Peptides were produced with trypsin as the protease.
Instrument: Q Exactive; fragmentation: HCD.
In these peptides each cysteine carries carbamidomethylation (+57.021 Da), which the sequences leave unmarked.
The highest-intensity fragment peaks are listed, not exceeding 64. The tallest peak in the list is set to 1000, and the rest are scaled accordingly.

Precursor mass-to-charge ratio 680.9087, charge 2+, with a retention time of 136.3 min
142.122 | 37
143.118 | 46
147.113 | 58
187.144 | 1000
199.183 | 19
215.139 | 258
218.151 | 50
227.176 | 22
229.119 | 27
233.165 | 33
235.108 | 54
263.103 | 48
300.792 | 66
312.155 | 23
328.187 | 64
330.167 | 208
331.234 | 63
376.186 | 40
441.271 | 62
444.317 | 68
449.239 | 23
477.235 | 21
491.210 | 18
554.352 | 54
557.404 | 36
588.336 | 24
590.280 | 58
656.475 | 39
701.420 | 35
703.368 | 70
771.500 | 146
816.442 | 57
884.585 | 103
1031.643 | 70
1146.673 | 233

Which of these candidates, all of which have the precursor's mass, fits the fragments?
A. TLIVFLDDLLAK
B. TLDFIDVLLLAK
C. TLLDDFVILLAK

B: TLDFIDVLLLAK. Matched b and y ion counts: 6 for A, 13 for B and 8 for C.

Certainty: 99%
Annotated peaks:
147.113 → y1
218.151 → y2
331.234 → y3
444.317 → y4
557.404 → y5
656.475 → y6
771.500 → y7
884.585 → y8
1031.643 → y9
1146.673 → y10
215.139 → b2
330.167 → b3
477.235 → b4
312.155 → b3-H2O
187.144 → a2
449.239 → a4
199.183 → internal LL-CO
227.176 → internal LL
229.119 → internal LD
235.108 → internal DF-CO
263.103 → internal DF
328.187 → internal IDV
376.186 → internal LDF
441.271 → internal IDVL